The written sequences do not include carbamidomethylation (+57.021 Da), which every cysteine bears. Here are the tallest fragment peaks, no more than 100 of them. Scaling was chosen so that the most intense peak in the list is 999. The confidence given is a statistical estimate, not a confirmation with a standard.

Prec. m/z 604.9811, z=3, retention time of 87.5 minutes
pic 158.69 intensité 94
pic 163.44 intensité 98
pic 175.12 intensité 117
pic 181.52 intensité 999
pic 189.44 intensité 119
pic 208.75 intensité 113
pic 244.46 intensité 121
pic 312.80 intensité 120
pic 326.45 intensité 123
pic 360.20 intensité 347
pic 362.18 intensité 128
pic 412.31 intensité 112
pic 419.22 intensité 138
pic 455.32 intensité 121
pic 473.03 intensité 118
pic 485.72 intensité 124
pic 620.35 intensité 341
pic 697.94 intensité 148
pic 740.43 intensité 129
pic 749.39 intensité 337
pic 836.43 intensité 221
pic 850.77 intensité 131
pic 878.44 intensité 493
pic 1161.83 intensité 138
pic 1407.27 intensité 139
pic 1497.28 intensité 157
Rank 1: FVGSFGGALVEEFIQGR
Assignment confidence: highly likely
Modified residues: none
Monoisotopic mass: 1811.9206 Da
Error: +0.5 ppm
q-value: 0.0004
Protein match: ATP-grasp domain-containing protein (CHLRE_04g233302v5, A0A2K3DUZ7)
Species: Chlamydomonas reinhardtii
Order taken from the database: F1-L9, F13-I14, Q15-G16
Assignments: y1 = 175.12 | y3 = 360.20 | y5 = 620.35 | y6 = 749.39 | b9 = 836.43 | y7 = 878.44

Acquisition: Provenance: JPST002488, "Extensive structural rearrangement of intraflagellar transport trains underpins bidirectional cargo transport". Taxonomy: Chlamydomonas reinhardtii. Sample details: strain: CC-4422 (dhc1b-3, mt+); genotype: dhc1b-3 temperature-sensitive dynein-2 heavy chain mutant; material: cilia; treatment: 34 °C for 10 hours, in situ DSSO cross-linking; medium: Tris-acetate-phosphate (TAP); extract: DSSO cross-linked peptides, size exclusion chromatography fraction; fraction: SEC C4. Peptides were produced with trypsin as the protease. Source instrument: Orbitrap Eclipse.